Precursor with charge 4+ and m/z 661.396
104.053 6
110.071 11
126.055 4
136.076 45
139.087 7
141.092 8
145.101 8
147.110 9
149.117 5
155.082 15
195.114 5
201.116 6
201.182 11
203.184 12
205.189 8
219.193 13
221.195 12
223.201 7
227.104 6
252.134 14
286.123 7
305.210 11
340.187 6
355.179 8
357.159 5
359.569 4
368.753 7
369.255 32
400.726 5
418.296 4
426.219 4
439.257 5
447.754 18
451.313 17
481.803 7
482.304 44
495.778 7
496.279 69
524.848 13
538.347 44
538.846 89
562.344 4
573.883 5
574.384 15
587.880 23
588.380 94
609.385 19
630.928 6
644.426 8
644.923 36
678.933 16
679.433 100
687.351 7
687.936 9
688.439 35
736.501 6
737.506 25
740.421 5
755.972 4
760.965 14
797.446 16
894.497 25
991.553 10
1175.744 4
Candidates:
#1 (itraq8)-K(itraq8)PELVISYLPPGMASK(itraq8) (confident, 99%)
Molecular formula: C101[13C]21H204N27[15N]3O31S
Calculated mass: 2641.5645 Da
Intensity explained: 73%
Precursor neutral mass: 2641.555 Da
Annotation: 104.05: M immonium | 136.08: Y immonium | 155.08: int. PG | 195.11: int. PP | 252.13: int. PPG | 305.21: tag ion | 340.19: int. PEL | 357.16: int. PGMA | 369.26: b1^2+ | 447.75: y6^2+ | 451.31: y1 | 482.30: b3^2+ | 496.28: y7^2+ | 538.35: y2 | 538.85: b4^2+ | 588.38: b5^2+ | 609.39: y3 | 644.92: b6^2+ | 679.43: b7-H2O^2+ | 688.44: b7^2+ | 737.51: b1 | 740.42: y4 | 760.97: b8-H2O^2+ | 797.45: y5 | 894.50: y6 | 991.55: y7 | 1175.74: b5

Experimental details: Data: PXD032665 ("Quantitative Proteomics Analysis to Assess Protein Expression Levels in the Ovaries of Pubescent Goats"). Sample source (organism): Capra hircus. The sample: strain: Anhui white goat; material: ovary; itraq mix: prepubertal and pubertal ovaries. Proteins were digested with trypsin. Data acquired on Q Exactive HF.